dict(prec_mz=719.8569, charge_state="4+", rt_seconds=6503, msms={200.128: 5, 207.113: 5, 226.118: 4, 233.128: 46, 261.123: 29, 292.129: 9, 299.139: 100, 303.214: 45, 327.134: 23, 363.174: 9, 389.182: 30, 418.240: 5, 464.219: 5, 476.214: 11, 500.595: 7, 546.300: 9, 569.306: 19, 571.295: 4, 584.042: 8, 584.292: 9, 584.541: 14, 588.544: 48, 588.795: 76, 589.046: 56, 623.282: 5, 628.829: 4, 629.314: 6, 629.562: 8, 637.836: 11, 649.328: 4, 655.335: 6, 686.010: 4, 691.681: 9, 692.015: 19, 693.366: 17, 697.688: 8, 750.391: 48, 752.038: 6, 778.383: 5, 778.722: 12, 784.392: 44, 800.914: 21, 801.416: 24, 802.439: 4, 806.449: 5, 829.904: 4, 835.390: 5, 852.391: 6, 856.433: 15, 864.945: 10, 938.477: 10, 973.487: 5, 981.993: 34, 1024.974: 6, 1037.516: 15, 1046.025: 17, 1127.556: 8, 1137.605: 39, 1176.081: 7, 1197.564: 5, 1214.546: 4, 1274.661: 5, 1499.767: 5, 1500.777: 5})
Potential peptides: {"[Carbamyl]-RYYPYQSFQTPQHPSFLFQDKR": 0.90}
Modifications: carbamylation on the N-terminus
Chemical formula: C134H186N36O36
Error: +5.4 ppm
Share of listed intensity explained: 86%
Bonds covered: 16 of 21
Stretches of unproven order: R1-Y2, P11-Q12, P14-F16, K21-R22
Peak labels: PQ internal 226.12; YP-CO internal 233.13; YP internal 261.12; YQ internal 292.13; YY-CO internal 299.14; y2 303.21; YY internal 327.13; b2 363.17; PYQ internal 389.18; y3 418.24; PYQS internal 476.21; y12^3 500.60; y4 546.30; y9^2 569.31; y19^4 588.54; y19^4 13C 588.80; y19^4 13C2 589.05; PYQSF internal 623.28; y10-H2O^2 628.83; y20^4 629.31; y20^4 13C 629.56; y10^2 637.84; y5 693.37; y17^3 697.69; y12^2 750.39; y18^3 752.04; y19^3 784.39; y13^2 800.91; y13^2 13C 801.42; y6 806.45; y14-NH3^2 856.43; y14^2 864.95; y15^2 938.48; y16-NH3^2 973.49; y16^2 981.99; y17-NH3^2 1037.52; y17^2 1046.03; y18^2 1127.56; y9 1137.61; y19^2 1176.08; y10 1274.66; y12 1499.77; y12 13C 1500.78

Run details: Organism: Homo sapiens. The sample: strain: OVCAR433; material: exosomes from cell culture; health: epithelial ovarian cancer; method: Q Exactive LC-MS/MS. The experiment used HCD for fragmentation.